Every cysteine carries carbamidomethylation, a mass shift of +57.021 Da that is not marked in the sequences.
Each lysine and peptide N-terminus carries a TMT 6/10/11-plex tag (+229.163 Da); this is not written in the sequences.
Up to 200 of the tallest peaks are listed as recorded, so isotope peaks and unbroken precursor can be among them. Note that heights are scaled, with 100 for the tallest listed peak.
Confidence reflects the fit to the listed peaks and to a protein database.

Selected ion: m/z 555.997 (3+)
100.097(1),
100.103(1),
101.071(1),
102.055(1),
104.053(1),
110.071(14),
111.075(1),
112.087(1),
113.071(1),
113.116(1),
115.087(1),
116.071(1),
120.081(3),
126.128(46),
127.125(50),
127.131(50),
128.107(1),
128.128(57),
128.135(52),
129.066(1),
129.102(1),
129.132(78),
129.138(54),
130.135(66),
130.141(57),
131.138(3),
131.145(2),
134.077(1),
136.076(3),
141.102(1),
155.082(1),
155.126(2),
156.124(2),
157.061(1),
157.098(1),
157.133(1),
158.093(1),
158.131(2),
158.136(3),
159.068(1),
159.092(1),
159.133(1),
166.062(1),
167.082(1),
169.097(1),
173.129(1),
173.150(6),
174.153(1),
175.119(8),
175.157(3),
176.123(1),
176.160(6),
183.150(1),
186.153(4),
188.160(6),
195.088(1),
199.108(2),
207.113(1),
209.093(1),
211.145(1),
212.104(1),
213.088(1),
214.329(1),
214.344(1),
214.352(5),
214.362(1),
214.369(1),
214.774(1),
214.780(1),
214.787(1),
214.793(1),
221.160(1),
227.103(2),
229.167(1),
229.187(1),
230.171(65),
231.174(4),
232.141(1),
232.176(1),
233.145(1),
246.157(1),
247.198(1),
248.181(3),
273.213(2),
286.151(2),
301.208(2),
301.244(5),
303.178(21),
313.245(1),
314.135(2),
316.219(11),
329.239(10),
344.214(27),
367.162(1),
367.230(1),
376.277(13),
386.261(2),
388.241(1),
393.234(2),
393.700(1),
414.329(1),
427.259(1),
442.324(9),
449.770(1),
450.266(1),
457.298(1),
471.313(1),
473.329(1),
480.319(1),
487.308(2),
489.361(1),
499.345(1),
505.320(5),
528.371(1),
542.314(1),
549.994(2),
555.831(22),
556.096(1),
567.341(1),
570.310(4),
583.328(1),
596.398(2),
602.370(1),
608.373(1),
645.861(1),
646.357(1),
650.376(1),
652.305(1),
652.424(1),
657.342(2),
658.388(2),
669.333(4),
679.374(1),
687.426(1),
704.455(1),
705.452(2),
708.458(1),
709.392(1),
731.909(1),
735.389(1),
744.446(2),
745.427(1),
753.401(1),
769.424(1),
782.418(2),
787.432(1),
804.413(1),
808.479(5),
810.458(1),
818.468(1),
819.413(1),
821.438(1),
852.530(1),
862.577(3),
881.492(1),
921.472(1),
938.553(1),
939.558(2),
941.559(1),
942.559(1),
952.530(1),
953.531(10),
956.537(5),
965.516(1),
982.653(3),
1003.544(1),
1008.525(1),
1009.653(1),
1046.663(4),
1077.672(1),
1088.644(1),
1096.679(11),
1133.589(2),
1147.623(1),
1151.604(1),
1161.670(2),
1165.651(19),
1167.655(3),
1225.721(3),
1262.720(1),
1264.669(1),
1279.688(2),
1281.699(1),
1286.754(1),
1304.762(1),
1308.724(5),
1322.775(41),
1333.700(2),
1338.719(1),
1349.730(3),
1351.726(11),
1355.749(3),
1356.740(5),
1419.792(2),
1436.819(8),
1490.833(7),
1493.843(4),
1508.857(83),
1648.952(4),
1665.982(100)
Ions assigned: 1665.982: precursor, 129.132: reporter, 130.135: reporter, 230.171: whole tag, 130.141: reporter, 128.128: reporter, 129.138: reporter, 128.135: reporter, 127.125: reporter, 127.131: reporter, 126.128: reporter, 1322.775: y7, 344.214: b1, 376.277: y1, 316.219: a1, 1096.679: y5, 505.320: y2, 231.174: whole tag 13C, 570.310: b3, 131.138: reporter, 120.081: imm(F), 862.577: y3, 1225.721: y6, 131.145: reporter, 657.342: b4, 314.135: PES internal, 1161.670: b6, 549.994: precursor-H2O(3+), 487.308: y2-H2O, 542.314: a3, 645.861: b7(2+), 1304.762: y7-H2O, 804.413: b5, 818.468: PESFK internal, 102.055: imm(E), 646.357: b7(2+) 13C, 1009.653: y4, 232.176: whole tag 13C2
Rank 1: NPESFKEK [confident, 99%]
Modifications: only the fixed ones | Theoretical neutral mass: 1664.9706 Da | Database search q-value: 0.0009 | Source protein: HIG1 domain family member 2A, mitochondrial (HIGD2A, Q9BW72) | Location: 31-38 | Taxon: Homo sapiens | Precursor neutral mass: 1664.969 Da | Residues the ladder does not order: none

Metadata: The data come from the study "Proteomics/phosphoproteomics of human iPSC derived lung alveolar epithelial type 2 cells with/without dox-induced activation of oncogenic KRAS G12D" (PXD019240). Species: Homo sapiens. Sample details: strain: iPSC line with NKX2-1 GFP and SFTPC tdTomato reporters; material: iPSC-derived alveolar epithelial type 2 cells; genotype: doxycycline-inducible KRAS G12D in AAVS1; extract: whole proteome; tmt mix: doxycycline vs vehicle. Digestion: trypsin. Instrument = Q Exactive HF-X. Peaks come from MaxQuant's processed lists, in which most multiply charged fragments are given as 1+.